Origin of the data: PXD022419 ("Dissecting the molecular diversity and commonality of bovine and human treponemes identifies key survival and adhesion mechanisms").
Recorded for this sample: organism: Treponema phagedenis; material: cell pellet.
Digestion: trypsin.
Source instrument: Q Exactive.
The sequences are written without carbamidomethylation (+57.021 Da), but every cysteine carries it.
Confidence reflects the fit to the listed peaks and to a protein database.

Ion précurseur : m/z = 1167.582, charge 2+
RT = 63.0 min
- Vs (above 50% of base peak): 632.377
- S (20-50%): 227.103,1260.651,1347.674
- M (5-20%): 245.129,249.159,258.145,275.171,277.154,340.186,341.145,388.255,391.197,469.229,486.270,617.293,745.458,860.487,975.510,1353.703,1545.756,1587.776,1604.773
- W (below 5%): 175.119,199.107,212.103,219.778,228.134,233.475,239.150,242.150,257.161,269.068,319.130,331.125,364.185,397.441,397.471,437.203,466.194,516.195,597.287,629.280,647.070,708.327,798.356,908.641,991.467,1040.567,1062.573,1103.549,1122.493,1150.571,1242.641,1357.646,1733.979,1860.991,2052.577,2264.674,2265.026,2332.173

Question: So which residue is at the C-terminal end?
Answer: Lysine, i.e. K.

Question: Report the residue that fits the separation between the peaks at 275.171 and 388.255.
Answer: The residue mass of leucine or isoleucine (L/I) is 113.084, which matches the gap of 113.084.

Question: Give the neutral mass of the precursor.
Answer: Taking the proton mass 1.00728 off the m/z and then multiplying by 2 gives 2333.149 Da.

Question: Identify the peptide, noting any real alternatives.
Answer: YLNPEIEQSPTSN(+0.98)DIPFIQK, 0.99

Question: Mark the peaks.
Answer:
199.107 internal PT
212.103 internal NP
227.103 internal PE
228.134 internal LN
242.150 internal IQ
245.129 internal PF
249.159 a2
257.161 y2-18
258.145 y2-17
275.171 y2
277.154 b2
340.186 internal PEI
341.145 internal NPE
388.255 y3
391.197 b3
469.229 internal PEIE
486.270 internal PFIQ
516.195 internal PTSN(+0.98)D
597.287 internal PEIEQ
617.293 b5
629.280 internal PTSN(+0.98)DI
632.377 y5
745.458 y6
860.487 y7
975.510 y8
1242.641 y11-18
1260.651 y11
1347.674 y12
1604.773 y14

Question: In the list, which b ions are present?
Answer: b2, b3 and b5.

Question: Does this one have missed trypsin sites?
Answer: Zero missed sites.

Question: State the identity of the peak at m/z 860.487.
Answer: It is y7 at m/z 860.487: the last 7 residues (DIPFIQK), charge 1+.